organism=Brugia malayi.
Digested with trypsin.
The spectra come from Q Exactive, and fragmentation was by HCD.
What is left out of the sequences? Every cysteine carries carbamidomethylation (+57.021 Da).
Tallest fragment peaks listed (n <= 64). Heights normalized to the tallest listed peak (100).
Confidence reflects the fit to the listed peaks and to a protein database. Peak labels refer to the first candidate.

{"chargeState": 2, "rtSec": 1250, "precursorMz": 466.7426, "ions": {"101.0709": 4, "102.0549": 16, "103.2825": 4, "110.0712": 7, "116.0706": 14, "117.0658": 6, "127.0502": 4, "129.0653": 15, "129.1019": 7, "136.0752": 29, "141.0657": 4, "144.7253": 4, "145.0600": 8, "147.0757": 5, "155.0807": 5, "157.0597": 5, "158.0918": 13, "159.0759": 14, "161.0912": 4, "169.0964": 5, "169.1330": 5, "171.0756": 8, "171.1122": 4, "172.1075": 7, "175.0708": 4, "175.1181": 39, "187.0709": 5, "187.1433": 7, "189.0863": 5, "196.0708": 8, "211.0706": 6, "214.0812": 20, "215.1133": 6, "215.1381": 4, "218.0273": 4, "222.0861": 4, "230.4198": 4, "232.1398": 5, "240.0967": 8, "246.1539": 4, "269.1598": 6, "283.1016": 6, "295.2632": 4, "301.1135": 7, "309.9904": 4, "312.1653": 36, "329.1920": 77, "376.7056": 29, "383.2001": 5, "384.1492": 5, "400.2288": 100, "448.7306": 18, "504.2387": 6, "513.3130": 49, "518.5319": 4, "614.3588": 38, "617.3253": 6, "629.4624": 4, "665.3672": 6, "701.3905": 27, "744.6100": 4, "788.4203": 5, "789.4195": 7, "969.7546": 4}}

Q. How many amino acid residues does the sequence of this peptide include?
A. The peptide has 10 residues.

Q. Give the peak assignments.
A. 175.1181 y1 +R | 232.1398 y2 +G | 329.1920 y3 +P | 400.2288 y4 +A | 513.3130 y5 +L | 614.3588 y6 +T | 701.3905 y7 +S | 788.4203 y8 +S | 145.0600 b2 +GS | 158.0918 y1-NH3 | 215.1133 y2-NH3 | 312.1653 y3-NH3 | 383.2001 y4-NH3 | 127.0502 b2-H2O | 214.0812 b3-H2O | 301.1135 b4-H2O | 117.0658 a2 | 147.0757 int SS-CO | 155.0807 int PG | 157.0597 int SS-H2O | 161.0912 int ST-CO | 169.0964 int AP | 171.0756 int ST-H2O | 175.0708 int SS | 187.1433 int TL-CO | 189.0863 int ST | 215.1381 int TL

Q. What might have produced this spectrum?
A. GSSSTLAPGR (0.99)

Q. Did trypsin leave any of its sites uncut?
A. Zero missed sites.

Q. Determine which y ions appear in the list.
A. y1, y2, y3, y4, y5, y6, y7 and y8.